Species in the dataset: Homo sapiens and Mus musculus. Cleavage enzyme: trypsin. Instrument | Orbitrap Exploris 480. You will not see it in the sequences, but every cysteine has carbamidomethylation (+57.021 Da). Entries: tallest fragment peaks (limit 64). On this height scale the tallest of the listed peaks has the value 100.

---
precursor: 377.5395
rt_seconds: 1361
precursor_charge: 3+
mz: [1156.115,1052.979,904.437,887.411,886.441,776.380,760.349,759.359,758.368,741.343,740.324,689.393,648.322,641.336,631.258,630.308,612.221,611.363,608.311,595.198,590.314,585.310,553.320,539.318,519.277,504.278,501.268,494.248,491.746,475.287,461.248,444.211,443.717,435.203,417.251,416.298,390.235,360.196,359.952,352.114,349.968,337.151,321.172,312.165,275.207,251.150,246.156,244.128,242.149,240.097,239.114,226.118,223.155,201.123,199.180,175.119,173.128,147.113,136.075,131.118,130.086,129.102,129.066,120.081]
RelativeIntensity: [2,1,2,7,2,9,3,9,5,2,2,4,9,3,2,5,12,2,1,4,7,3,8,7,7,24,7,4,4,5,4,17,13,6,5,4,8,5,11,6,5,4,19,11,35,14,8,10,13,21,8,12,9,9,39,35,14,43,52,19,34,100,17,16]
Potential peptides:
- LLQQEEDKK | 99%
Mods: none; Precursor error: -1.1 ppm; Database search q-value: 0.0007; Neutral mass: 1129.597 Da; Stretches of unproven order: none
Fragment ions: y1-H2O 129.102, y1-NH3 130.086, y1 147.113, a2 199.180, y2 275.207, y3 390.235, y7-H2O 2+ 443.717, y7-NH3 2+ 444.211, y4-H2O 501.268, y4 519.277, y5-H2O 630.308, y5 648.322, y6-H2O 758.368, y6-NH3 759.359, y6 776.380, y7-NH3 887.411, y7 904.437